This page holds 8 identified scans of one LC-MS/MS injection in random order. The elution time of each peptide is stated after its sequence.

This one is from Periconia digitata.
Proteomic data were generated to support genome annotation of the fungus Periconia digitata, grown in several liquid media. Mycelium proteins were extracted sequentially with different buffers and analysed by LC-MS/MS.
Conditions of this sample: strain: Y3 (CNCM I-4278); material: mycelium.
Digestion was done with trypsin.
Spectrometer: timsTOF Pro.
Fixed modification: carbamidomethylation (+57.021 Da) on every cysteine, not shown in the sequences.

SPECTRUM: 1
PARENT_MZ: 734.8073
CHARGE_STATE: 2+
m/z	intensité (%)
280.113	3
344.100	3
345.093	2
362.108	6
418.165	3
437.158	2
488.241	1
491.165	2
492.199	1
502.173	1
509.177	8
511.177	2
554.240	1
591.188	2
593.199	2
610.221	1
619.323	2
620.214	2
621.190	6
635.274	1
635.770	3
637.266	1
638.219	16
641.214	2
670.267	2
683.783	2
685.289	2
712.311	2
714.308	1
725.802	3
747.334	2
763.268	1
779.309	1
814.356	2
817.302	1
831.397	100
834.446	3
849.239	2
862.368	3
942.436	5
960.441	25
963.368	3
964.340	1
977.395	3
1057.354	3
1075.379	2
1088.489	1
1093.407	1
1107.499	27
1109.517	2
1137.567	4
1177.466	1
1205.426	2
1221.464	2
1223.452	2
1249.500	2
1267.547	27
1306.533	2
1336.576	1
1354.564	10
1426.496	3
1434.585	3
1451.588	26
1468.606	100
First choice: NSCFEPDNQMVK
Confidence: 99%
Fragment assignments: 344.100 (b3-H2O), 362.108 (b3), 491.165 (b4-H2O), 509.177 (b4), 610.221 (a5), 619.323 (y5), 620.214 (b5-H2O), 621.190 (b5-NH3), 638.219 (b5), 685.289 (int(PDNQMV)), 725.802 (parent-H2O^2), 831.397 (y7), 942.436 (y8-H2O), 960.441 (y8), 964.340 (b8), 1075.379 (b9-NH3), 1107.499 (y9), 1205.426 (b10-H2O), 1223.452 (b10), 1267.547 (y10), 1336.576 (y11-H2O), 1354.564 (y11), 1468.606 (parent)
RT: 17.9 min

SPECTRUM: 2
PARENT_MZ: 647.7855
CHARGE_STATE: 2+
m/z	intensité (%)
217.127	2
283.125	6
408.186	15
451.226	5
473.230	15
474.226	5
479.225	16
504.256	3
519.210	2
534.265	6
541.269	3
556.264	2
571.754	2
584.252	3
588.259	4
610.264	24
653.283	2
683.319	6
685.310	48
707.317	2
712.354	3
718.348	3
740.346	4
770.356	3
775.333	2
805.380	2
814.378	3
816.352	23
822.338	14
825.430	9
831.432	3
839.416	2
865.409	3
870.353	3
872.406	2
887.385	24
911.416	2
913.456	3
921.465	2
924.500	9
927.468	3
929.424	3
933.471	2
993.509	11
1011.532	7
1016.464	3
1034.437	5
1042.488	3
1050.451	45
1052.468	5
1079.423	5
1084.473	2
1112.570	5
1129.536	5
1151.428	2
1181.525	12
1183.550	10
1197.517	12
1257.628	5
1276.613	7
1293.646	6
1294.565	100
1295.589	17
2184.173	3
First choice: PFYAMPDPDNK
Confidence: 99%
Fragment assignments: 408.186 (b3), 473.230 (y4), 479.225 (b4), 588.259 (y5), 610.264 (b5), 685.310 (y6), 707.317 (b6), 816.352 (y7), 822.338 (b7), 870.353 (y8-NH3), 887.385 (y8), 1050.451 (y9), 1197.517 (y10), 1294.565 (parent)
RT: 25.4 min

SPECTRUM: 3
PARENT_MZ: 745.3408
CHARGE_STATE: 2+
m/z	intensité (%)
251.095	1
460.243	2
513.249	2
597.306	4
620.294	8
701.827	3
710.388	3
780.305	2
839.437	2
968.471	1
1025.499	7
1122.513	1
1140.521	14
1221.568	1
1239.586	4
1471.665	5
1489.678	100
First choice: SYVDGEELHGGQAK
Confidence: 99%
Fragment assignments: 460.243 (y5), 513.249 (y10^2), 597.306 (y6), 620.294 (y12^2), 701.827 (y13^2), 710.388 (y7), 780.305 (b7), 839.437 (y8), 968.471 (y9), 1025.499 (y10), 1122.513 (y11-H2O), 1140.521 (y11), 1221.568 (y12-H2O), 1239.586 (y12), 1489.678 (parent)
RT: 11.7 min

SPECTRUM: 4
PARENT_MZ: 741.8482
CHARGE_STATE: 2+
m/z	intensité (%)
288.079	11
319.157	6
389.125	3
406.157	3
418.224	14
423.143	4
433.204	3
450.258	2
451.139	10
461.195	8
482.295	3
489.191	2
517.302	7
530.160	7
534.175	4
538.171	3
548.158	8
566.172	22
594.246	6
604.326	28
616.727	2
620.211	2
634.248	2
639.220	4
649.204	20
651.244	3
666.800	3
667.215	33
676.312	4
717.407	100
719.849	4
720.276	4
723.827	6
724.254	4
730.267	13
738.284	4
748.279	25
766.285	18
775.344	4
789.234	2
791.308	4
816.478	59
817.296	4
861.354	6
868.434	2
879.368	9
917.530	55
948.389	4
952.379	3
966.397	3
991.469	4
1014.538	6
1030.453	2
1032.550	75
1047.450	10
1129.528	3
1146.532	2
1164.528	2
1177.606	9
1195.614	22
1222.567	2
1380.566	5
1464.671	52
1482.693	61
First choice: N[+0.9840]GDYDTVLSVVGDK
Confidence: 99%
Fragment assignments: 288.079 (b3), 319.157 (y3), 418.224 (y4), 450.258 (y9-H2O^2), 451.139 (b4), 517.302 (y5), 538.171 (a5), 548.158 (b5-H2O), 566.172 (b5), 604.326 (y6), 639.220 (a6), 649.204 (b6-H2O), 667.215 (b6), 717.407 (y7), 738.284 (a7), 748.279 (b7-H2O), 766.285 (b7), 816.478 (y8), 861.354 (b8-H2O), 879.368 (b8), 917.530 (y9), 948.389 (b9-H2O), 966.397 (b9), 1014.538 (y10-H2O), 1032.550 (y10), 1047.450 (b10-H2O), 1146.532 (b11-H2O), 1164.528 (b11), 1177.606 (y11-H2O), 1195.614 (y11), 1482.693 (parent)
RT: 33.8 min

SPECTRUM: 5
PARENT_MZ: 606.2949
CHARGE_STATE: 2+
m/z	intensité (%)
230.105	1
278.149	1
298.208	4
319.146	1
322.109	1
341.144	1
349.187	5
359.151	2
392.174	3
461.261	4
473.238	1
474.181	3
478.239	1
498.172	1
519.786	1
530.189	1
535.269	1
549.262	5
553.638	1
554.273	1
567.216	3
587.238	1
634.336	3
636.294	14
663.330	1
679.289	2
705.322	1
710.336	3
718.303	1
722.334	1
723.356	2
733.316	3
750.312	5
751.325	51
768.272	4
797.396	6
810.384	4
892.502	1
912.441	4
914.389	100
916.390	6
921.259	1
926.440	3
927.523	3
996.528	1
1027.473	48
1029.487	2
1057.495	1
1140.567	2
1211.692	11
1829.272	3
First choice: ALIYDSAEAMK
Confidence: 99%
Fragment assignments: 278.149 (y2), 298.208 (b3), 349.187 (y3), 359.151 (int(SAEA)), 478.239 (y4), 549.262 (y5), 636.294 (y6), 663.330 (b6), 733.316 (y7-H2O), 751.325 (y7), 914.389 (y8), 1027.473 (y9), 1140.567 (y10)
RT: 23.6 min

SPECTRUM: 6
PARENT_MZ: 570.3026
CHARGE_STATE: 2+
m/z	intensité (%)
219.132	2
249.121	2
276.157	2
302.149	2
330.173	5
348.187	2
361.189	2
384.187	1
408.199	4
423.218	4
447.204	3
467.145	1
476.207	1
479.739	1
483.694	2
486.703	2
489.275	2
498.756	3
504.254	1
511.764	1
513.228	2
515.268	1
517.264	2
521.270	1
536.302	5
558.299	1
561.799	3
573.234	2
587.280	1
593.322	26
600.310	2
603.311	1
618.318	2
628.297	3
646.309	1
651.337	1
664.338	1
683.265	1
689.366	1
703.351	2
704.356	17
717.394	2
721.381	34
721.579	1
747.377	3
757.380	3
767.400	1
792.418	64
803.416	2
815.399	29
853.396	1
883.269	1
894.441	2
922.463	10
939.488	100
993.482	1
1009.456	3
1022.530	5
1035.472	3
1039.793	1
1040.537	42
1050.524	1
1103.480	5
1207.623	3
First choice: VTFAQGLFEK
Confidence: 99%
Fragment assignments: 249.121 (int(TF)), 276.157 (y2), 330.173 (b3-H2O), 348.187 (b3), 361.189 (y6^2), 423.218 (y3), 511.764 (y9-H2O^2), 536.302 (y4), 561.799 (parent-NH3^2), 587.280 (b6-NH3), 593.322 (y5), 704.356 (y6-NH3), 717.394 (b7), 721.381 (y6), 792.418 (y7), 922.463 (y8-NH3), 939.488 (y8), 993.482 (b9), 1022.530 (y9-H2O), 1040.537 (y9)
RT: 30.3 min

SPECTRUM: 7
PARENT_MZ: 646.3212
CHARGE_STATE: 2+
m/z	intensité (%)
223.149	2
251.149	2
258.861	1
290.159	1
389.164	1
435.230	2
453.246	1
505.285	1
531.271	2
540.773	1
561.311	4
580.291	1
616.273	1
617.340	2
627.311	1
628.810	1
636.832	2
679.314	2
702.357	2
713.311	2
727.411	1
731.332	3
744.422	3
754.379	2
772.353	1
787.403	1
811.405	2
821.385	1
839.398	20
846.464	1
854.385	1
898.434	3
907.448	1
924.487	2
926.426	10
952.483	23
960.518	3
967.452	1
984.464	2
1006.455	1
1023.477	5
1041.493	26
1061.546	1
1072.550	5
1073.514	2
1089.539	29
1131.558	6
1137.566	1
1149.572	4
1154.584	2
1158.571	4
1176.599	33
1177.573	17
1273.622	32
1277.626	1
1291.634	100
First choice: HIGPGVYDIHSP
Confidence: 99%
Fragment assignments: 251.149 (b2), 290.159 (b3-H2O), 435.230 (y4-H2O), 453.246 (y4), 561.311 (b6), 731.332 (y6), 811.405 (a8), 821.385 (b8-H2O), 839.398 (b8), 924.487 (a9), 952.483 (b9), 984.464 (y9), 1023.477 (y10-H2O), 1041.493 (y10), 1061.546 (a10), 1089.539 (b10), 1154.584 (y11), 1158.571 (b11-H2O), 1291.634 (parent)
RT: 20.3 min

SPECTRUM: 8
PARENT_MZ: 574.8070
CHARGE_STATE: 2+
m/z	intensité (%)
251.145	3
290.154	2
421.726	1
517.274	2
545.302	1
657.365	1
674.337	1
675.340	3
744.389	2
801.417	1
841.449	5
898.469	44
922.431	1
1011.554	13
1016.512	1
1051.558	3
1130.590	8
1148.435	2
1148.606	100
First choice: HLGPSNVATRP
Confidence: 99%
Fragment assignments: 517.274 (b10^2), 657.365 (y6), 744.389 (y7), 841.449 (y8), 898.469 (y9), 1011.554 (y10), 1148.606 (parent)
RT: 10.5 min